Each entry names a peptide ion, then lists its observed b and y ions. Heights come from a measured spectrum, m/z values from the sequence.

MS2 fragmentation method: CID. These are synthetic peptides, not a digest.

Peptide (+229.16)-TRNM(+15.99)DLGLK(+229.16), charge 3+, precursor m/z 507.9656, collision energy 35
376.276: 2 <y1>, 432.216: 5 <b5(2+)>, 487.319: 100 <b2>, 489.360: 1 <y2>, 546.381: 4 <y3>, 659.465: 6 <y4>

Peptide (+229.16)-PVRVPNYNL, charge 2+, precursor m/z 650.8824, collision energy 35
426.291: 5 <b2>, 438.240: 2 <y7(2+)>, 446.782: 9 <b6(2+)>, 487.775: 2 <y8(2+)>, 528.314: 24 <b7(2+)>, 582.393: 12 <b3>, 585.335: 100 <b8(2+)>, 620.304: 20 <y5>, 681.461: 9 <b4>, 719.372: 3 <y6>
875.473: 12 <y7>, 892.557: 6 <b6>, 974.542: 2 <y8>, 1055.620: 6 <b7>, 1169.663: 2 <b8>

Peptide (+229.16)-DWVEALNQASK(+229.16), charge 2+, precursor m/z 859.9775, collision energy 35
345.197: 54 <b1>, 376.276: 69 <y1>, 445.269: 7 <y6(2+)>, 463.308: 26 <y2>, 480.787: 2 <y7(2+)>, 531.276: 38 <b2>, 534.345: 33 <y3>, 545.309: 2 <y8(2+)>, 594.843: 5 <y9(2+)>, 630.345: 35 <b3>
662.403: 34 <y4>, 687.883: 10 <y10(2+)>, 759.387: 96 <b4>, 776.446: 77 <y5>, 830.425: 93 <b5>, 889.530: 44 <y6>, 943.509: 57 <b6>, 960.568: 70 <y7>, 1057.552: 100 <b7>, 1089.610: 65 <y8>
1185.610: 27 <b8>, 1188.679: 33 <y9>, 1256.647: 16 <b9>, 1343.679: 14 <b10>, 1374.758: 30 <y10>

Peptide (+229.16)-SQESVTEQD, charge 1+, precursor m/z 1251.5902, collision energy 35
445.261: 5 <b2>, 574.303: 33 <b3>, 661.335: 44 <b4>, 678.294: 1 <y6>, 760.404: 62 <b5>, 807.337: 1 <y7>, 861.452: 42 <b6>, 935.395: 2 <y8>, 990.494: 88 <b7>, 1118.553: 100 <b8>

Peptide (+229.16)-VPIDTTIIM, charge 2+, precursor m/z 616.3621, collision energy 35
263.142: 39 <y2>, 539.375: 3 <b3>, 856.498: 6 <b6>, 903.486: 3 <y8>, 969.582: 100 <b7>

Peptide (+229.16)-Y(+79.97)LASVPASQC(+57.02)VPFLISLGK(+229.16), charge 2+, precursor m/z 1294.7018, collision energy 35
433.297: 5 <y2>, 473.200: 7 <b1>, 546.381: 2 <y3>, 586.284: 7 <b2>, 633.413: 17 <y4>, 657.321: 14 <b3>, 744.353: 4 <b4>, 745.934: 8 <y11(2+)>, 746.497: 8 <y5>, 824.968: 3 <y13(2+)>
843.422: 16 <b5>, 859.581: 5 <y6>, 873.495: 1 <y14(2+)>, 1006.650: 2 <y7>, 1011.511: 9 <b7>, 1098.543: 1 <b8>, 1103.703: 60 <y8>, 1202.771: 8 <y9>, 1226.602: 3 <b9>, 1362.802: 9 <y10>
1386.633: 3 <b10>, 1485.701: 23 <b11>, 1490.860: 4 <y11>, 1577.892: 8 <y12>, 1648.929: 2 <y13>, 1729.822: 6 <b13>, 1745.982: 100 <y14>, 1842.906: 4 <b14>, 1845.051: 5 <y15>, 1932.083: 5 <y16>
1955.990: 9 <b15>

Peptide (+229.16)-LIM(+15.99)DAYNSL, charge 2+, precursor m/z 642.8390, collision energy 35
219.134: 9 <y2>, 333.177: 11 <y3>, 343.254: 54 <b1>, 456.338: 37 <b2>, 496.240: 14 <y4>, 567.277: 6 <y5>, 603.374: 9 <b3>, 682.304: 6 <y6>, 718.401: 3 <b4>, 789.438: 31 <b5>
829.340: 40 <y7>, 942.424: 100 <y8>, 952.501: 34 <b6>, 1066.544: 29 <b7>

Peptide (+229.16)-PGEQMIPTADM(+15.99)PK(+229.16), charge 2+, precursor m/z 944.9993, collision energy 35
376.276: 45 <y1>, 384.244: 3 <b2>, 454.241: 10 <y6(2+)>, 473.328: 65 <y2>, 513.287: 24 <b3>, 620.364: 39 <y3>, 641.346: 22 <b4>, 735.391: 3 <y4>, 753.381: 2 <y11(2+)>, 772.386: 38 <b5>
781.891: 2 <y12(2+)>, 806.428: 3 <y5>, 885.470: 97 <b6>, 1004.528: 52 <y7>, 1083.571: 3 <b8>, 1117.612: 7 <y8>, 1154.608: 6 <b9>, 1248.653: 6 <y9>, 1269.635: 100 <b10>, 1376.712: 7 <y10>
1416.670: 24 <b11>, 1562.776: 1 <y12>

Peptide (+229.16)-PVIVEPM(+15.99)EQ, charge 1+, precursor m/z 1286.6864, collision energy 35
426.291: 12 <b2>, 520.207: 3 <y4>, 539.375: 27 <b3>, 638.444: 33 <b4>, 767.486: 100 <b5>, 864.539: 4 <b6>, 1011.575: 2 <b7>, 1140.617: 15 <b8>

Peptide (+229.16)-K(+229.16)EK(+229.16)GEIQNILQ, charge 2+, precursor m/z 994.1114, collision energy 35
587.428: 3 <b1>, 630.400: 12 <b5(2+)>, 686.942: 4 <b6(2+)>, 716.471: 5 <b2>, 750.971: 20 <b7(2+)>, 807.993: 72 <b8(2+)>, 864.535: 68 <b9(2+)>, 914.494: 1 <y8>, 921.077: 100 <b10(2+)>, 1073.729: 3 <b3>
1259.793: 5 <b5>, 1271.752: 3 <y9>, 1372.877: 5 <b6>, 1400.795: 2 <y10>, 1500.935: 2 <b7>

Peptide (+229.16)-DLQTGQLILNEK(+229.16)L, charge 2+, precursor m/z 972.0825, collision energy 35
345.197: 77 <b1>, 458.281: 21 <b2>, 489.360: 15 <y2>, 536.352: 5 <y7(2+)>, 586.340: 14 <b3>, 600.382: 6 <y8(2+)>, 618.402: 12 <y3>, 628.892: 8 <y9(2+)>, 679.416: 2 <y10(2+)>, 687.387: 11 <b4>
732.445: 42 <y4>, 743.446: 13 <y11(2+)>, 744.409: 13 <b5>, 799.988: 6 <y12(2+)>, 845.529: 41 <y5>, 872.468: 24 <b6>, 906.535: 100 <b12(2+)>, 985.552: 18 <b7>, 1071.698: 17 <y7>, 1098.636: 30 <b8>
1199.756: 6 <y8>, 1211.720: 17 <b9>, 1256.778: 21 <y9>, 1325.763: 8 <b10>, 1357.825: 14 <y10>, 1454.805: 15 <b11>, 1485.884: 11 <y11>, 1598.968: 85 <y12>

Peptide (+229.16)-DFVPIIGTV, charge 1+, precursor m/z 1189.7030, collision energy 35
345.197: 7 <b1>, 492.266: 33 <b2>, 591.334: 100 <b3>, 599.376: 17 <y6>, 688.387: 12 <b4>, 698.445: 1 <y7>, 801.471: 59 <b5>, 845.513: 1 <y8>, 914.555: 74 <b6>, 971.576: 21 <b7>
1072.624: 22 <b8>

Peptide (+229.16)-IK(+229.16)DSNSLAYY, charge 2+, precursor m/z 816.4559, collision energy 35
343.254: 1 <b1>, 345.145: 2 <y2>, 508.811: 4 <b5(2+)>, 552.327: 4 <b6(2+)>, 608.869: 9 <b7(2+)>, 644.387: 100 <b8(2+)>, 645.332: 46 <y9(2+)>, 700.512: 2 <b2>, 1016.614: 1 <b5>, 1216.730: 1 <b7>
1287.767: 1 <b8>, 1289.657: 2 <y9>